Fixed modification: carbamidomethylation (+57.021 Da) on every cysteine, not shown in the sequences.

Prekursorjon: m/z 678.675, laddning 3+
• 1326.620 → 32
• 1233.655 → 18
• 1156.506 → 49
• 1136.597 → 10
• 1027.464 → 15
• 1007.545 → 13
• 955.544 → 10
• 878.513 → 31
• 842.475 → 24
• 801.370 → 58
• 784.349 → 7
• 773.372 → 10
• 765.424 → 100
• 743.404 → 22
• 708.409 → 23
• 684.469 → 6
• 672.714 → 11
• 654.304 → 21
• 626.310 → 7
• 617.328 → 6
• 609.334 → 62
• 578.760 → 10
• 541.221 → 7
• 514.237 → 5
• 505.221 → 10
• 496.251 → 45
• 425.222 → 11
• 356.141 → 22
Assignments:
425.222 y3+ +SYR
496.251 y4+ +A
609.334 y5+ +L
708.409 y6+ +V
765.424 y7+ +G
878.513 y8+ +L
1007.545 y9+ +E
1136.597 y10+ +E
1233.655 y11+ +P
617.328 y11++
541.221 b5+
654.304 b6+ +L
801.370 b7+ +F
1027.464 b9+ +PE
514.237 b9++
1156.506 b10+ +E
578.760 b10++
1326.620 b12+ +LG
784.349 b7-NH3+
626.310 a6+
773.372 a7+
Best hit: MTNHGLFPEELGVLASYR
How sure: very strong, 99%
Other candidates: -
PTMs: none
Formula: C91H140N24O27S
Theoretical neutral mass: 2033.0040 Da
Bond coverage: 11 of 17
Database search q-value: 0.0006
Measured neutral mass: 2033.003 Da
Stretches of unproven order: M1-G5, S16-R18

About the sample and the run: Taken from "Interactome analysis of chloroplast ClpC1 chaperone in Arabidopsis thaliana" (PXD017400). The sample derives from Arabidopsis thaliana. Sample details: material: rosette leaf, StrepTactin affinity eluate. Cleaved with trypsin. Analysis was carried out on Q Exactive.